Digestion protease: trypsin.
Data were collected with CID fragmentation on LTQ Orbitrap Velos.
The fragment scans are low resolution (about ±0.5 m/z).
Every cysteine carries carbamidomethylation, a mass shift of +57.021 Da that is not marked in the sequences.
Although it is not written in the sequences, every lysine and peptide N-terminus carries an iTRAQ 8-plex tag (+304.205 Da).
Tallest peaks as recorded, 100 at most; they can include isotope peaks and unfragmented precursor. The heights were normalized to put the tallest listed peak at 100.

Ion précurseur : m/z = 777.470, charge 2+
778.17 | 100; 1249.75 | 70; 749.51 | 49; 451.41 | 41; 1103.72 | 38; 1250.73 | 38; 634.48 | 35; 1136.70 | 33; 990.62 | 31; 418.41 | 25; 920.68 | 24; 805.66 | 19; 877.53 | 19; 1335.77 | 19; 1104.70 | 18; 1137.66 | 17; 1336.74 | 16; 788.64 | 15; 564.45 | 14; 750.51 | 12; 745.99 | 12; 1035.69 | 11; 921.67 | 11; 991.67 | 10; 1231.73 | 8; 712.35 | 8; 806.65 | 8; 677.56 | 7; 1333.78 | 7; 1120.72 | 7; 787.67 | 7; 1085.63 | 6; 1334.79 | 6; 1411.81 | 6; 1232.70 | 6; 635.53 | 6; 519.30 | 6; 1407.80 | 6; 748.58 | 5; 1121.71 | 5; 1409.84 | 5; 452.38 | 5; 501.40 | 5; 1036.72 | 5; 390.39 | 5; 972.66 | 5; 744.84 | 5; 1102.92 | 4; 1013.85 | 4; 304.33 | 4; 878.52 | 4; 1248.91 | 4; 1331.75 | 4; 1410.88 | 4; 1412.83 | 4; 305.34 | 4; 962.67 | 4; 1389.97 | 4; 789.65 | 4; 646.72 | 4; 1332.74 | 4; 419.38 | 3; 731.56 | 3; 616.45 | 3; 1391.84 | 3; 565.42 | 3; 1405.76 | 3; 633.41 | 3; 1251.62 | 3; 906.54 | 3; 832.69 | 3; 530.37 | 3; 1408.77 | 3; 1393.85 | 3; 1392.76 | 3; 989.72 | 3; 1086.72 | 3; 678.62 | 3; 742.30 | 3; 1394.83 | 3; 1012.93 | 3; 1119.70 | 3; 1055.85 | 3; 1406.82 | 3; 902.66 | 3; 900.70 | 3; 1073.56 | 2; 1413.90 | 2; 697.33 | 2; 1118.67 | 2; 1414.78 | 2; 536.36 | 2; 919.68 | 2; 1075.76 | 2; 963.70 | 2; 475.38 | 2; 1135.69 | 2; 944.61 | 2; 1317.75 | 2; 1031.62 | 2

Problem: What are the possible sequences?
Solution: LTDDQLIK
Confidence: firm

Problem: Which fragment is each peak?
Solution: 390.39 a1, 418.41 b1, 419.38 b1 iso1, 451.41 y1, 452.38 y1 iso1, 501.40 b2-H2O, 519.30 b2, 564.45 y2, 565.42 y2 iso1, 616.45 b3-H2O, 634.48 b3, 635.53 b3 iso1, 677.56 y3, 678.62 y3 iso1, 731.56 b4-H2O, 749.51 b4, 750.51 b4 iso1, 787.67 y4-H2O, 788.64 y4-NH3, 789.65 y4-NH3 iso1, 805.66 y4, 806.65 y4 iso1, 877.53 b5, 878.52 b5 iso1, 902.66 y5-H2O, 920.68 y5, 921.67 y5 iso1, 962.67 a6, 972.66 b6-H2O, 990.62 b6, 991.67 b6 iso1, 1035.69 y6, 1036.72 y6 iso1, 1075.76 a7, 1085.63 b7-H2O, 1103.72 b7, 1104.70 b7 iso1, 1118.67 y7-H2O, 1119.70 y7-NH3, 1136.70 y7, 1137.66 y7 iso1

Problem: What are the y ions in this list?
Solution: y1, y2, y3, y4, y5, y6 and y7.

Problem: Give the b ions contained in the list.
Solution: b1, b2, b3, b4, b5, b6 and b7.

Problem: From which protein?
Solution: Endoplasmic reticulum lectin (Erlec1, A6JQD3, Rattus norvegicus), residues 328 to 335; number of other genes with the same peptide: 1.